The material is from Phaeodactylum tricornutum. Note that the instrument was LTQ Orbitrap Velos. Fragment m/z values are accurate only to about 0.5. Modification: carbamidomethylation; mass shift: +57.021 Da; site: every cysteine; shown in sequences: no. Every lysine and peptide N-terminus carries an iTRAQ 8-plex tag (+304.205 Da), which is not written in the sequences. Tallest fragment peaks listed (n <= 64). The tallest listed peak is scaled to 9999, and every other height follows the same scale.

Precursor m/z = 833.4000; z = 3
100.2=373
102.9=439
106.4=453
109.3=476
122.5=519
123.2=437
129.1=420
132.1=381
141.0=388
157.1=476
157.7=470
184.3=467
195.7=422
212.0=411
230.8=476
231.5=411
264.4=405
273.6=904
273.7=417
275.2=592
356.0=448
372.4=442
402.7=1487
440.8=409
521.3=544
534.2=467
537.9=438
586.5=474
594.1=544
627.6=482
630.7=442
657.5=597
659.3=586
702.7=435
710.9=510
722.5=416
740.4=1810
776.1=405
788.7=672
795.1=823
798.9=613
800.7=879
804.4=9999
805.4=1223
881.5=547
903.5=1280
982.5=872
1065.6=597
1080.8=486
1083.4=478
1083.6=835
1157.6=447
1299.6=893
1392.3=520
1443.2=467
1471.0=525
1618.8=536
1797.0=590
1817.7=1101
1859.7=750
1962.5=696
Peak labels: y4 = 804.4, y4^2 = 402.7, b2 = 594.1, b8-H3PO4^2 = 798.9, parent-H3PO4^3 = 800.7, y4 M+1 = 805.4
Proposed peptide: ECS(ph)VEKSWKS(ph)VS
Estimated confidence: long shot
Also possible: ECSVEKS(ph)WKS(ph)VS (long shot); ECS(ph)VEKSWKSVS(ph) (long shot); ECS(ph)VEKS(ph)WKSVS (long shot)
Same sequence; the site is what is uncertain.
Observed mass: 2497.178 Da